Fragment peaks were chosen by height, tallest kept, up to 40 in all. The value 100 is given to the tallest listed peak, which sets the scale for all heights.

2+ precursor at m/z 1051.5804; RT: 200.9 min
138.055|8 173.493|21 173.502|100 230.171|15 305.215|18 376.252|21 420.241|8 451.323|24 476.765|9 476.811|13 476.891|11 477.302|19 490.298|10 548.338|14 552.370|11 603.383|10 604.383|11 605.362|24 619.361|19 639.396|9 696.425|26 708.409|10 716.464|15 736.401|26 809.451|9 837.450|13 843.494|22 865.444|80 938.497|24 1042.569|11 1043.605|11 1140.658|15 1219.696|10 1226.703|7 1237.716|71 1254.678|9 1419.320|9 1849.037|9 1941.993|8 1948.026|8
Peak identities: 451.32: y1 +K(tmtpro); 552.37: y2 +T; 639.40: y3 +S; 696.43: y4 +G; 843.49: y5 +F; 1043.61: y7 +SL; 1140.66: y8 +P; 1237.72: y9 +P; 619.36: y9 2+; 376.25: b1 +(tmtpro)-A; 477.30: b2 +T; 548.34: b3 +A; 605.36: b4 +G; 736.40: b5 +M; 865.44: b6 +E; 1219.70: y9-H2O; 708.41: a5; 837.45: a6; 1042.57: precursor-H2O 2+; 305.22: whole tag
Match: (tmtpro)-ATAGMEPPSLFGSTK(tmtpro), 99%
Molecular formula: C81[13C]14H154N18[15N]4O28S
Calculated mass: 2101.1375 Da
Backbone bonds with an ion: 13 of 14
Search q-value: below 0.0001
Measured neutral mass: 2101.146 Da
Stretches of unproven order: S9-L10

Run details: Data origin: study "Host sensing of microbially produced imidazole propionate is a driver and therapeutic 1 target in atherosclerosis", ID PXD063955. organism=Mus musculus. The peptides result from digestion with trypsin. Instrument and fragmentation method: Orbitrap Fusion, HCD.